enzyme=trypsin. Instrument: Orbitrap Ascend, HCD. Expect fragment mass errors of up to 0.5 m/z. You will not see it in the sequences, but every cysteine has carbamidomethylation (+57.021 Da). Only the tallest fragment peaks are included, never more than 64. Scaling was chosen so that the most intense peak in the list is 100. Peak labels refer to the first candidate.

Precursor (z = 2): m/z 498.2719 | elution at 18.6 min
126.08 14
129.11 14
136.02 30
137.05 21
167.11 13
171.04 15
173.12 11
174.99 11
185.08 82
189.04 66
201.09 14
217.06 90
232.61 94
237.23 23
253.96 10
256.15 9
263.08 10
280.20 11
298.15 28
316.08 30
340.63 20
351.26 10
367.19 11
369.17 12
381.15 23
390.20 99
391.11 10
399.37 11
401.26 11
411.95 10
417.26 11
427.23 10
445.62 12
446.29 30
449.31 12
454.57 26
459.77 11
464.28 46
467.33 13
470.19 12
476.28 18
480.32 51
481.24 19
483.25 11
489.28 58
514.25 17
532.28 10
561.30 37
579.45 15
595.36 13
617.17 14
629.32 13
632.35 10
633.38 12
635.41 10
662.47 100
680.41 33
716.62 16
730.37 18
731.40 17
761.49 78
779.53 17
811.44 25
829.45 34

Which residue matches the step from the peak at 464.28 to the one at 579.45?
A residue mass of 115.03, that of aspartate (D), matches the observed gap of 115.17.

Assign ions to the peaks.
185.08	y1 +R[Label:13C(6)15N(4)]
351.26	y2 +R[Label:13C(6)15N(4)]
464.28	y3 +L
579.45	y4 +D
680.41	y5 +T
340.63	y5²⁺
779.53	y6 +V
390.20	y6²⁺
217.06	b2 +SE
316.08	b3 +V
417.26	b4 +T
532.28	b5 +D
811.44	b7 +LR[Label:13C(6)15N(4)]
167.11	y1-H2O
446.29	y3-H2O
298.15	b3-H2O
514.25	b5-H2O
189.04	a2
489.28	parent-H2O²⁺

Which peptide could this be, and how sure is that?
SEVTDLR[Label:13C(6)15N(4)]R[Label:13C(6)15N(4)] - almost certain, 99%

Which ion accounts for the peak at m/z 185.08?
Peak at m/z 185.08, assigned y1: the last residue (R), charge 1+.

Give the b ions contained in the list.
b2, b3, b4, b5 and b7.

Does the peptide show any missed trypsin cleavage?
Missed sites: 0.

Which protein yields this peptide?
Keratin, type I cytoskeletal 19 (KRT19, P08727), residues 294 to 301 (shared; other genes: 1).